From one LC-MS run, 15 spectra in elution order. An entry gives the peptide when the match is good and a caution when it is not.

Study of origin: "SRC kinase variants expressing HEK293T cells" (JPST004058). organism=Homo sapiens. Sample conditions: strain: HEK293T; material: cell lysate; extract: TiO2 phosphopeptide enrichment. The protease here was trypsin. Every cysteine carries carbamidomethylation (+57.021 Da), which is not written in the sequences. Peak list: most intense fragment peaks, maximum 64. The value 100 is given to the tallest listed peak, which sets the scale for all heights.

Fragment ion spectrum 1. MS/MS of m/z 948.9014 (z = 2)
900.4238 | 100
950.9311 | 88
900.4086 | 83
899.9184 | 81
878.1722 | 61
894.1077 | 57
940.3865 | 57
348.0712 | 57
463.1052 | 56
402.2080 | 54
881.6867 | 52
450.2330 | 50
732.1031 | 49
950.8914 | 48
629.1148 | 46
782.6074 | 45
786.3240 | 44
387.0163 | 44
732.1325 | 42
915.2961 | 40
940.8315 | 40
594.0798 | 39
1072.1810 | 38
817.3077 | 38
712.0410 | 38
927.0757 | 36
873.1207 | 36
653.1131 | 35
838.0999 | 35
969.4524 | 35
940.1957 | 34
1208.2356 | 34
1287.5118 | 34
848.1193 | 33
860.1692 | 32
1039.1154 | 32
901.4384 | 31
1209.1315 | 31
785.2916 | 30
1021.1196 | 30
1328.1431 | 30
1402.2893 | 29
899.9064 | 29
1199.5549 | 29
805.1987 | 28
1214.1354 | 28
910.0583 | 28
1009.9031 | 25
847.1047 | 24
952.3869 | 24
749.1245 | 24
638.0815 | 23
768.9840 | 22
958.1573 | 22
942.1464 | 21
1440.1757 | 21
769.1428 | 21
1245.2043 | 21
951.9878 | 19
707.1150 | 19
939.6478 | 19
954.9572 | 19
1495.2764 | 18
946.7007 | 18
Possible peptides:
#1 S[Phospho]RTGSESSQTGTSTTSSR, probability 0.25
#2 SRTGS[Phospho]ESSQTGTSTTSSR, probability 0.25
#3 SRT[Phospho]GSESSQTGTSTTSSR, probability 0.10
Annotated peaks for the leading candidate: prec-NH3++ at 940.3865, y4+ at 450.2330, b7+ at 785.2916, prec-H3PO4++ at 899.9064, y12+ at 1199.5549

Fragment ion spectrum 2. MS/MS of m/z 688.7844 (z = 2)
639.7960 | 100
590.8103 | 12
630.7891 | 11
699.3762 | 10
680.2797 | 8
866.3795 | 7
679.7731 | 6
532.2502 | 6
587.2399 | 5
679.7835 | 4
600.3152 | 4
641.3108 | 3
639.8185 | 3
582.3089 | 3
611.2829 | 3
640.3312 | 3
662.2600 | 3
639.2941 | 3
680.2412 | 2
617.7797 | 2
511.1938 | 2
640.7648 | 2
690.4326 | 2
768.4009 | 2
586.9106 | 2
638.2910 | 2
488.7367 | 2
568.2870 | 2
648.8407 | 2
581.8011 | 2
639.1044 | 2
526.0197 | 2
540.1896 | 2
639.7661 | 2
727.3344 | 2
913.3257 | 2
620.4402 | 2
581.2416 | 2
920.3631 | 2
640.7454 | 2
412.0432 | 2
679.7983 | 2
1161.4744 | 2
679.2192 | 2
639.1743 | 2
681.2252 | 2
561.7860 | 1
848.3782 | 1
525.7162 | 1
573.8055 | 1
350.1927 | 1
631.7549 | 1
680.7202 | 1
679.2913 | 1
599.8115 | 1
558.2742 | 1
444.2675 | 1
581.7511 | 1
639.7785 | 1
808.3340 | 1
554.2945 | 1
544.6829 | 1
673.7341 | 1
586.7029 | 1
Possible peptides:
#1 SQS[Phospho]KS[Phospho]PTGTPAR, probability 0.90
Modifications: phosphorylation on S3 and phosphorylation on S5 | Calculated monoisotopic mass: 1375.5534 Da | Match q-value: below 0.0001
Annotated peaks: prec-H3PO4++ at 639.7960, y7+ at 699.3762, prec-NH3++ at 680.2797, y8+ at 866.3795, y10-H3PO4++ at 532.2502, prec-H2O++ at 679.7835, b4+ at 511.1938, y8-H3PO4+ at 768.4009, y9-H2O++ at 488.7367, y10++ at 581.2416, y10+ at 1161.4744, y8-H2O+ at 848.3782, y7++ at 350.1927

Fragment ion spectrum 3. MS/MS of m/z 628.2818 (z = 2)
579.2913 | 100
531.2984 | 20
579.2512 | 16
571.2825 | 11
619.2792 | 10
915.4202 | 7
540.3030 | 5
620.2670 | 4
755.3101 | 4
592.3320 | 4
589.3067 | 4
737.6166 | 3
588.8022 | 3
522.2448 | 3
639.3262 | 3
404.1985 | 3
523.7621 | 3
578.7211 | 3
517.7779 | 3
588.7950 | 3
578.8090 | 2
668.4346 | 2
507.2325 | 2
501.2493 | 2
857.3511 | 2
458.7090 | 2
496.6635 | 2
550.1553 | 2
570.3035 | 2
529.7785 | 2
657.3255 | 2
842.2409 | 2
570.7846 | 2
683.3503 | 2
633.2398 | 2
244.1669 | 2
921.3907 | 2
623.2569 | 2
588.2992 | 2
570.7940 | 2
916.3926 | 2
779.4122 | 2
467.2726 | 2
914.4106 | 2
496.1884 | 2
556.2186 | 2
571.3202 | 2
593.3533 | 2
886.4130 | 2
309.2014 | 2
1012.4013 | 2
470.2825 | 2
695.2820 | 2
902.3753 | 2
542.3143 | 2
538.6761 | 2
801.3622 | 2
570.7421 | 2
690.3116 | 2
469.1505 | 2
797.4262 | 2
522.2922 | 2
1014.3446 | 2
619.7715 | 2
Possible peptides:
#1 RSLSGSS[Phospho]PCPK, probability 0.70
#2 RSLSGS[Phospho]SPCPK, probability 0.15
#3 RSLS[Phospho]GSSPCPK, probability 0.10
Annotated peaks for the leading candidate: prec-H3PO4++ at 579.2913, b6-NH3+ at 571.2825, prec-H2O++ at 619.2792, b7+ at 755.3101, y3+ at 404.1985, y4+ at 501.2493, b6-H2O+ at 570.3035, b7-H3PO4+ at 657.3255, y2+ at 244.1669, b9-H3PO4+ at 914.4106, b9+ at 1012.4013, y8-H3PO4+ at 801.3622, prec-NH3++ at 619.7715

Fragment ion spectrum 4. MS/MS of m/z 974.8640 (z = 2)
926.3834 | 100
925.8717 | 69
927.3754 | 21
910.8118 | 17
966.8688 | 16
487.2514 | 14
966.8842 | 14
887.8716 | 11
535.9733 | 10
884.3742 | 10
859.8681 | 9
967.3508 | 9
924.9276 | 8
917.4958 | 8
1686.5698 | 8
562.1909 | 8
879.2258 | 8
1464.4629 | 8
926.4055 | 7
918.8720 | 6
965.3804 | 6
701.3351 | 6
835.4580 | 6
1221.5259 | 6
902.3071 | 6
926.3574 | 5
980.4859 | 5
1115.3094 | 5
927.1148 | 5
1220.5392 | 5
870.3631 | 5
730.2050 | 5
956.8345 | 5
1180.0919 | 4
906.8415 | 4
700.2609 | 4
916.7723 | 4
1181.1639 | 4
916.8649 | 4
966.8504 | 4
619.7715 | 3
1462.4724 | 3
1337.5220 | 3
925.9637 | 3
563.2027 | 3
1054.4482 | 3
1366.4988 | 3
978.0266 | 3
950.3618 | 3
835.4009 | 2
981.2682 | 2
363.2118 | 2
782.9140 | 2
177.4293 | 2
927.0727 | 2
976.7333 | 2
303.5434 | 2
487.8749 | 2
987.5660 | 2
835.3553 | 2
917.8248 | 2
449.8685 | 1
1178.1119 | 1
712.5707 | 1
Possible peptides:
#1 HKS[Phospho]ES[Phospho]PCESPYPNEK, probability 0.75
#2 HKSES[Phospho]PCES[Phospho]PYPNEK, probability 0.05
Annotated peaks for the leading candidate: prec-H3PO4++ at 925.8717, y4+ at 487.2514, b4+ at 562.1909, b8+ at 1115.3094, y10+ at 1220.5392, b11+ at 1462.4724

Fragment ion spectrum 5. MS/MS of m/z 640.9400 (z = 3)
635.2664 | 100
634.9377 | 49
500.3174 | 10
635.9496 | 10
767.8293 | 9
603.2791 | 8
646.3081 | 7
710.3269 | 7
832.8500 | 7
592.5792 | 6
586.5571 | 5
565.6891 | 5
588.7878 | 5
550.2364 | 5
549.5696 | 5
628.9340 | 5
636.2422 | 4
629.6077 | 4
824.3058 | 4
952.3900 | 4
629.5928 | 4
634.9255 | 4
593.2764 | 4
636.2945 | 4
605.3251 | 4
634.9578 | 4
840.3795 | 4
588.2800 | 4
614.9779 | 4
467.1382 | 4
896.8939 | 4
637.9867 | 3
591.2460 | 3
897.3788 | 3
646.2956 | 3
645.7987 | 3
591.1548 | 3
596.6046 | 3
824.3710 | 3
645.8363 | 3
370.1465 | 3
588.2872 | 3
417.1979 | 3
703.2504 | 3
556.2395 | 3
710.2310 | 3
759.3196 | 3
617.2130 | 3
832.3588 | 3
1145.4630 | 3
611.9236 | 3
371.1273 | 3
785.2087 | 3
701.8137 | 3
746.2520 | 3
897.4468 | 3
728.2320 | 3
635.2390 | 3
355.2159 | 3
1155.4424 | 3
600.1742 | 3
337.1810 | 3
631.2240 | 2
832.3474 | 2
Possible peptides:
#1 QEEDEDY[Phospho]REFPQKK, probability 0.90
Modifications: phosphorylation on Y7 | Calculated monoisotopic mass: 1919.7939 Da | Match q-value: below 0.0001
Annotated peaks: prec-NH3+++ at 635.2664, prec-H2O+++ at 634.9377, y4+ at 500.3174, y11++ at 767.8293, y10++ at 710.3269, y9++ 13C at 646.2956, y9++ at 645.7987, y8++ at 588.2872, y11-NH3++ at 759.3196, y12++ at 832.3588, y10-NH3++ at 701.8137, b6+ at 746.2520, b6-H2O+ at 728.2320, b5+ at 631.2240

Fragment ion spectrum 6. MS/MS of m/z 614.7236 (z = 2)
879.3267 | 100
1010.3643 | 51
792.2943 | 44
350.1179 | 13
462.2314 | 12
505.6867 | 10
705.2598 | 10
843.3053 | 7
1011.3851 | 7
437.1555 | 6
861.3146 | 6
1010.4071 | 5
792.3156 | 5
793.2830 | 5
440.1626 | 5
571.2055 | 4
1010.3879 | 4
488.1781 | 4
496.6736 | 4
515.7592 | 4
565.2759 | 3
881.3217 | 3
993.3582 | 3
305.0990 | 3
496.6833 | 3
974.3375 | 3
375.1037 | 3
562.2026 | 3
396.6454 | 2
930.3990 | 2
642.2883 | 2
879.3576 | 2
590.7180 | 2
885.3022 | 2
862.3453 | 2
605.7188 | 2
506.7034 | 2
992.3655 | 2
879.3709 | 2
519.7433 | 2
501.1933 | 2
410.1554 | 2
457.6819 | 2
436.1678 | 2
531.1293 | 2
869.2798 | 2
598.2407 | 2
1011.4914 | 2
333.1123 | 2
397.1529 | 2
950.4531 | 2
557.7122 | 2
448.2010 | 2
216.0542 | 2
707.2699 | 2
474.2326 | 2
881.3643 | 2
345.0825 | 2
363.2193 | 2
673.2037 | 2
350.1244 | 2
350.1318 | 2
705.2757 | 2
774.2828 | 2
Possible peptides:
#1 SMMSSY[Phospho]TADR, probability 0.99
Modifications: phosphorylation on Y6 | Calculated monoisotopic mass: 1227.4301 Da | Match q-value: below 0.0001
Annotated peaks: y7+ at 879.3267, y8+ at 1010.3643, y6+ at 792.2943, b3+ at 350.1179, y4+ at 462.2314, y8++ at 505.6867, y5+ at 705.2598, b4+ at 437.1555, y7-H2O+ at 861.3146, y7++ at 440.1626, y9++ at 571.2055, y8-H2O++ at 496.6833, y9-H2O++ at 562.2026, y6++ at 396.6454, prec-H2O++ at 605.7188, y8-H2O+ at 992.3655, internal-Y[Phospho]T at 345.0825, y6-H2O+ at 774.2828

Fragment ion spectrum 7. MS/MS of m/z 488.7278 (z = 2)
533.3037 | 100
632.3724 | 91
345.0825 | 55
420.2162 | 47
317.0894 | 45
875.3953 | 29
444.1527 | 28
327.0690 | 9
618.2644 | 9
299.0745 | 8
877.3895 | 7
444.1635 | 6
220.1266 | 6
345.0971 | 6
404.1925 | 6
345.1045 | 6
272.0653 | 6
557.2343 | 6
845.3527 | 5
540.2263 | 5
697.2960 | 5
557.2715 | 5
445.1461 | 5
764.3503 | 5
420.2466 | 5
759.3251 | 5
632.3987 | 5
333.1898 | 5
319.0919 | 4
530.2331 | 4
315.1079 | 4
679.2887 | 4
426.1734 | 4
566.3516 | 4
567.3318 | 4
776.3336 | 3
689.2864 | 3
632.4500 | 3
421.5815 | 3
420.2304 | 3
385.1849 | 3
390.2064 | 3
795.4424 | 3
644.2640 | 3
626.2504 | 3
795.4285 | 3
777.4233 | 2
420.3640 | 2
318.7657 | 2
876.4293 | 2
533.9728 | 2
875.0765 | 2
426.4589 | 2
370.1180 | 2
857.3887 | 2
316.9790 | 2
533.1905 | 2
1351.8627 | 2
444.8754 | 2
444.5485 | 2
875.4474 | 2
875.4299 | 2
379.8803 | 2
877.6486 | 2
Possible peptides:
#1 TY[Phospho]VISASR, probability 0.99
Modifications: phosphorylation on Y2 | Calculated monoisotopic mass: 975.4427 Da | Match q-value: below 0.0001
Annotated peaks: y5+ at 533.3037, y6+ at 632.3724, b2+ at 345.0825, y4+ at 420.2162, a2+ at 317.0894, y7+ at 875.3953, b3+ at 444.1527, b2-H2O+ at 327.0690, b4+ at 557.2343, b6-H2O+ at 697.2960, y3+ at 333.1898, b5+ at 644.2640, b5-H2O+ at 626.2504, y7-H2O+ at 857.3887

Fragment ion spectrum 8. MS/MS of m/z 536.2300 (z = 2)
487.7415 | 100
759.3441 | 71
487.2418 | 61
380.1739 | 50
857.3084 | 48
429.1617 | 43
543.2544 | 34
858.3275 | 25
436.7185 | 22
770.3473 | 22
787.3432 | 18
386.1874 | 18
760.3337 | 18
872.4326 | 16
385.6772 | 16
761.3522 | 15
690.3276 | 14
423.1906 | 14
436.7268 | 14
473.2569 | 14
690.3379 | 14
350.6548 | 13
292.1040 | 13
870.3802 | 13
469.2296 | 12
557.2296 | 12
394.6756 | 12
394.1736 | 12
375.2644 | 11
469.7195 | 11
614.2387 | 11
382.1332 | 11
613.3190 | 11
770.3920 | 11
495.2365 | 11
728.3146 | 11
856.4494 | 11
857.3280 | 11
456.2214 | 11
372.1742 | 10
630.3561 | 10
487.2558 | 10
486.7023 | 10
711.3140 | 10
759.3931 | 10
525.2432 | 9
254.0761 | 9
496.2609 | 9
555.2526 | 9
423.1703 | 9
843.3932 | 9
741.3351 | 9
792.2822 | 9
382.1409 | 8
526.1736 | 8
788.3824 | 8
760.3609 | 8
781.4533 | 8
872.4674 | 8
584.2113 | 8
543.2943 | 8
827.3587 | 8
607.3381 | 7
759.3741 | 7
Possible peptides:
#1 TLS[Phospho]FSHDGK, probability 0.99
Modifications: phosphorylation on S3 | Calculated monoisotopic mass: 1070.4434 Da | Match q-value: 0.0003
Annotated peaks: y7-H3PO4+ at 759.3441, prec-H3PO4++ at 487.2418, y7-H3PO4++ at 380.1739, y7++ at 429.1617, y5+ at 543.2544, y8-H3PO4++ at 436.7185, b7-H3PO4+ at 770.3473, y8-H3PO4+ at 872.4326, b7-H3PO4++ at 385.6772, y6+ at 690.3276, y7+ at 857.3280, y4+ at 456.2214, y5-H2O+ at 525.2432, b3+ at 382.1409, b8-H3PO4+ at 827.3587

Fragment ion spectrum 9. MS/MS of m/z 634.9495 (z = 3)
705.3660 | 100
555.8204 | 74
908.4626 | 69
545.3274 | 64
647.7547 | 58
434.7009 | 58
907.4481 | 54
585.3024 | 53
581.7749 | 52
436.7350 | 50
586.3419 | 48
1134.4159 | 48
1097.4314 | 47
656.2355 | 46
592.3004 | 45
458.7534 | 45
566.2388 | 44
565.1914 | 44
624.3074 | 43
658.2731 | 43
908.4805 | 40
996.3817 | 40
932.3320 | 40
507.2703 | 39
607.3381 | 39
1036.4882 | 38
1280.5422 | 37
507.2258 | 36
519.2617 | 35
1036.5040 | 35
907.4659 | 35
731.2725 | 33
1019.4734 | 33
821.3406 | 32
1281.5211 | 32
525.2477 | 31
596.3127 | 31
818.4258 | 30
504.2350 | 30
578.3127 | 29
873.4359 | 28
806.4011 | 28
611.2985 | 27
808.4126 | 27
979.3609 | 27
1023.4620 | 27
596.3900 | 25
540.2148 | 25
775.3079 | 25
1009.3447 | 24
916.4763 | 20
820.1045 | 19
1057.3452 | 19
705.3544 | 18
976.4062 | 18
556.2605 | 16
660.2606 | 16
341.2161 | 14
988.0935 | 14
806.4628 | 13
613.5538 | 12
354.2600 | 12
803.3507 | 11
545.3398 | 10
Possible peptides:
#1 HATNTVY[Phospho]ETTCTPISK, probability 0.90
Modifications: phosphorylation on Y7 | Calculated monoisotopic mass: 1901.8230 Da | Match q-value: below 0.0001
Annotated peaks: y5+ at 545.3274, y8+ at 907.4481, b9+ at 1097.4314, b6+ at 624.3074, b8+ at 996.3817, b5-H2O+ at 507.2258, y9+ at 1036.5040, y9-NH3+ at 1019.4734, b5+ at 525.2477, a6+ at 596.3127, y7+ at 806.4011, b8-NH3+ at 979.3609, b9-H2O++ at 540.2148, y6+ at 705.3544

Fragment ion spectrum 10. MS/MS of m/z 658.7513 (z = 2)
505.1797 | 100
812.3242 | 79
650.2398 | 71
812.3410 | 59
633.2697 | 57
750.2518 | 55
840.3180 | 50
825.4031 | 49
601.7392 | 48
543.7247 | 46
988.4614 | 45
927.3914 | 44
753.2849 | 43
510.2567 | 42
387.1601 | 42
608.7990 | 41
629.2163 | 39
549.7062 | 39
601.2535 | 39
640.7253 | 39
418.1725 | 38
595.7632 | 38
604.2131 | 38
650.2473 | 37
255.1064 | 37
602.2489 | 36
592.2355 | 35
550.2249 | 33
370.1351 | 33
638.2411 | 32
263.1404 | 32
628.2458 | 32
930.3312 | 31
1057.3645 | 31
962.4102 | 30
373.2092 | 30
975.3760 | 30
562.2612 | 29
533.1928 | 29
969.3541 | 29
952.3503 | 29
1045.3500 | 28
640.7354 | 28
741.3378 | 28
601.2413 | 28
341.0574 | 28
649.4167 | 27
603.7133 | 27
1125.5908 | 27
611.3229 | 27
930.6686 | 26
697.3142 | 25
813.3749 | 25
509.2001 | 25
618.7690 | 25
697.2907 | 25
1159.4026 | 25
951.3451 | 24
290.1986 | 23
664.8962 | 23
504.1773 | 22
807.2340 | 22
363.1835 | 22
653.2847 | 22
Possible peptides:
#1 DRDYFDY[Phospho]SR, probability 0.95
#2 DRDYFDYS[Phospho]R, probability 0.05
Modifications: phosphorylation on Y7 | Calculated monoisotopic mass: 1315.4870 Da
Annotated peaks for the leading candidate: y3+ at 505.1797, b6+ at 812.3242, prec-NH3++ at 650.2398, y5-NH3+ at 750.2518, b3+ at 387.1601, b2-NH3+ at 255.1064, y8-H2O++ at 592.2355, b4+ at 550.2249, b3-NH3+ at 370.1351, y6+ at 930.3312, b4-NH3+ at 533.1928, y7+ at 1045.3500, y8++ at 601.2413, b5+ at 697.2907

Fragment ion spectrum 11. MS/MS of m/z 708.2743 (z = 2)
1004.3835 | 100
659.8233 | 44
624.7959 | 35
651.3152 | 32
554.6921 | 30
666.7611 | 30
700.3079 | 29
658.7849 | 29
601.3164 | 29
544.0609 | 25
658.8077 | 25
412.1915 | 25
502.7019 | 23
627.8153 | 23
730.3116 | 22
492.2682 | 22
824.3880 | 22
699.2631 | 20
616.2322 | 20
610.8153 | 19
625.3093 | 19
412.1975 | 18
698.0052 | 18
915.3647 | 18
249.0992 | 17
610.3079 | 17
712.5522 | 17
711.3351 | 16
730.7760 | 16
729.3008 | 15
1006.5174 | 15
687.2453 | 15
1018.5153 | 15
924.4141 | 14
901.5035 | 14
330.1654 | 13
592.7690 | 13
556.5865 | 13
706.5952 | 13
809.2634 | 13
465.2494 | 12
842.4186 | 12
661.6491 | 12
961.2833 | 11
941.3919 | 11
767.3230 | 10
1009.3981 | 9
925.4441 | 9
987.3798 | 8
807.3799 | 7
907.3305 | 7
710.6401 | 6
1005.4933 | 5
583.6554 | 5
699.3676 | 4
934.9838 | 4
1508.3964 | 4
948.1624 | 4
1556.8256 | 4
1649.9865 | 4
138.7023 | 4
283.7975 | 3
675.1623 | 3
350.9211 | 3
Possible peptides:
#1 [Gln->pyro-Glu]-QHYPYGGPY[Phospho]DR, probability 0.75
#2 [Gln->pyro-Glu]-QHYPY[Phospho]GGPYDR, probability 0.15
Annotated peaks for the leading candidate: y8+ at 1004.3835, b9-H2O++ at 554.6921, y8++ at 502.7019, prec-H2O++ at 699.2631, b2+ at 249.0992, b6+ at 729.3008, y5+ at 687.2453, y8-NH3+ at 987.3798, y7+ at 907.3305

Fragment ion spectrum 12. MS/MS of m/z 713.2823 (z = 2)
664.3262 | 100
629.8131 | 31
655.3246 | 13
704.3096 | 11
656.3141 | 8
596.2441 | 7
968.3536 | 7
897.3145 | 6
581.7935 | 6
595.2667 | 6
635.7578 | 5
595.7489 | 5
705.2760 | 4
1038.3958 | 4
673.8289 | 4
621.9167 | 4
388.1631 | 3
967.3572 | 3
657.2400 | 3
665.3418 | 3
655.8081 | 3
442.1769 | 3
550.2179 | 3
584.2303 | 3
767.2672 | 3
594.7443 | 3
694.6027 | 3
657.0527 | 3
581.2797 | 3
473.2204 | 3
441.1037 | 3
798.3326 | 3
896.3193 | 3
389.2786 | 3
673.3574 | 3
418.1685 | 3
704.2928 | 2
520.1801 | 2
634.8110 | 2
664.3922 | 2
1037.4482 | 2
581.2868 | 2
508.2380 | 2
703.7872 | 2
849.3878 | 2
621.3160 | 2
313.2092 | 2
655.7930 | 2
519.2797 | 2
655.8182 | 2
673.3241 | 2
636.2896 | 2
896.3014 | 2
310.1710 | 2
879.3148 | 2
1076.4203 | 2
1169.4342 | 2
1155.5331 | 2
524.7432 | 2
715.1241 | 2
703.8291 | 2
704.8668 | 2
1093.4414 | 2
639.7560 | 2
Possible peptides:
#1 LNCAAEDFYS[Phospho]R, probability 0.50
#2 LNCAAEDFY[Phospho]SR, probability 0.35
Annotated peaks for the leading candidate: y8+ at 1038.3958, b3+ at 388.1631, y7+ at 967.3572, b4-NH3+ at 442.1769, y5+ at 767.2672, y6-H3PO4+ at 798.3326, y6+ at 896.3193

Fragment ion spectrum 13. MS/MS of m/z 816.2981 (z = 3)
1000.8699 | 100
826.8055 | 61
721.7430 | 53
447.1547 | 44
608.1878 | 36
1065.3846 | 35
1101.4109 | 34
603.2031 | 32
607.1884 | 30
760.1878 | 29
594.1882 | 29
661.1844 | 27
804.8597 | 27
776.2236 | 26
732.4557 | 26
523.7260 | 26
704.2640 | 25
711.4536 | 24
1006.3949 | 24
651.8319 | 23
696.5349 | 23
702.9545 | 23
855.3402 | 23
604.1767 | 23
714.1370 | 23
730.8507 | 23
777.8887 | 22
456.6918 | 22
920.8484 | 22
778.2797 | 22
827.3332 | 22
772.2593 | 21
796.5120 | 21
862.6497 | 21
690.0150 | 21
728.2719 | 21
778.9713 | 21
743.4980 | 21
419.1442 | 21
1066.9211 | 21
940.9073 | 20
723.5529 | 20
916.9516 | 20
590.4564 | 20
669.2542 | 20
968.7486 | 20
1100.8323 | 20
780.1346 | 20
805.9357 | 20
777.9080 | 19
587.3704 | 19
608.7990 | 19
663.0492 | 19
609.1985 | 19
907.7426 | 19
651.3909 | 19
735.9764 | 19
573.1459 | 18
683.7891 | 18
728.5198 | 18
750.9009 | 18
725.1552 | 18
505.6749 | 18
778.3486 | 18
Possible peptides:
#1 DMAECSTPLPEDCS[Phospho]PTHS[Phospho]PR, probability 0.65
#2 DMAECSTPLPEDCS[Phospho]PT[Phospho]HSPR, probability 0.10
#3 DMAECSTPLPEDCSPT[Phospho]HS[Phospho]PR, probability 0.10
Annotated peaks for the leading candidate: y16++ at 1000.8699, y13++ at 826.8055, y11++ at 721.7430, b4+ at 447.1547, y17++ at 1065.3846, b5+ at 607.1884, y15++ at 920.8484, y12++ at 778.2797

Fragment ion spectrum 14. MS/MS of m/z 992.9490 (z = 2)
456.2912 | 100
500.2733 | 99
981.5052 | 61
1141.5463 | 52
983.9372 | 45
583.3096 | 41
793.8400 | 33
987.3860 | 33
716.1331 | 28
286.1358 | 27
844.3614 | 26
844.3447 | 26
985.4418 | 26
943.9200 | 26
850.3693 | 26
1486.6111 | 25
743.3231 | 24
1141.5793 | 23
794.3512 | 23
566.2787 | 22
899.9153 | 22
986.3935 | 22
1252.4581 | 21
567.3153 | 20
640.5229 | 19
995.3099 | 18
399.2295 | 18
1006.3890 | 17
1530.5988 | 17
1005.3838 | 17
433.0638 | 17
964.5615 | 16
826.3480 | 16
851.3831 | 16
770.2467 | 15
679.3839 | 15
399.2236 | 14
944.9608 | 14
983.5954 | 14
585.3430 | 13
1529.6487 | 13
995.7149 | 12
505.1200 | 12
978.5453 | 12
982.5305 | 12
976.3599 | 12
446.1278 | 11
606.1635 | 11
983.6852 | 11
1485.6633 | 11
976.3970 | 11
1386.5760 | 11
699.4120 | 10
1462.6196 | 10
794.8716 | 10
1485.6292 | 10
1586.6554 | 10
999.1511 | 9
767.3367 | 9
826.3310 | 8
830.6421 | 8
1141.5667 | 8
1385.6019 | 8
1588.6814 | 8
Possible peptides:
#1 GEVITTY[Phospho]CPANNEPIAR, probability 0.95
Modifications: phosphorylation on Y7 | Calculated monoisotopic mass: 1983.8761 Da
Annotated peaks: y4+ at 456.2912, b5+ at 500.2733, y9+ at 981.5052, y10+ at 1141.5463, prec-H2O++ at 983.9372, b6-H2O+ at 583.3096, y13++ at 793.8400, b3+ at 286.1358, b7+ at 844.3447, y14++ at 850.3693, y12++ at 743.3231, y15++ at 899.9153, y5-H2O+ at 567.3153, b4+ at 399.2236, y5+ at 585.3430, internal-TTY[Phospho]C at 606.1635, y12+ at 1485.6292, y13+ at 1586.6554, b7-H2O+ at 826.3310

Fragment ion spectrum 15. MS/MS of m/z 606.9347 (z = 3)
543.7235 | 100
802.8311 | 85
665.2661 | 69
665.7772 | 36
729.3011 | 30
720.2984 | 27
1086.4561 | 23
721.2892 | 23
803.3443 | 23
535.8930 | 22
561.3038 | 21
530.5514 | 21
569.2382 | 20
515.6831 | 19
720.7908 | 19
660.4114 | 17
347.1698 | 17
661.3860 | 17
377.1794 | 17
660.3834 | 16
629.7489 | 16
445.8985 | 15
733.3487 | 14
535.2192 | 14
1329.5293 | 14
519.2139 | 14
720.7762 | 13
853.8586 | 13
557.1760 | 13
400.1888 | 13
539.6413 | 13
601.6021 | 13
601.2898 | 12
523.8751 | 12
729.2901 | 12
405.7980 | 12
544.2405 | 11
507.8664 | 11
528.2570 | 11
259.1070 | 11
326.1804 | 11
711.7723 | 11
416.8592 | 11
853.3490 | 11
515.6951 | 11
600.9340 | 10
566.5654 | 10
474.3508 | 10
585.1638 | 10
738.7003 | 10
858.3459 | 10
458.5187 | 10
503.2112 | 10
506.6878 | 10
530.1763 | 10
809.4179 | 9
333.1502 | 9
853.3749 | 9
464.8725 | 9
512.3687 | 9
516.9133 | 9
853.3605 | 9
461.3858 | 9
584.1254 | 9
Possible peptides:
#1 LTFQAGDPY[Phospho]Y[Phospho]ISKR, probability 0.90
Modifications: phosphorylation on Y9 and phosphorylation on Y10 | Calculated monoisotopic mass: 1817.7791 Da
Annotated peaks: y7++ at 543.7235, y12++ at 802.8311, y10++ at 665.2661, y11++ at 729.3011, y11-H2O++ at 720.2984, y7+ at 1086.4561, b5+ at 561.3038, y13+++ at 569.2382, internal-FQA at 347.1698, internal-TFQ at 377.1794, y9++ at 629.7489, b7+ at 733.3487, y7-NH3++ at 535.2192, y10+ at 1329.5293, y11-NH3++ at 720.7762, y13++ 13C at 853.8586, b6-NH3+ at 601.2898, prec-H2O+++ at 600.9340, y13++ at 853.3605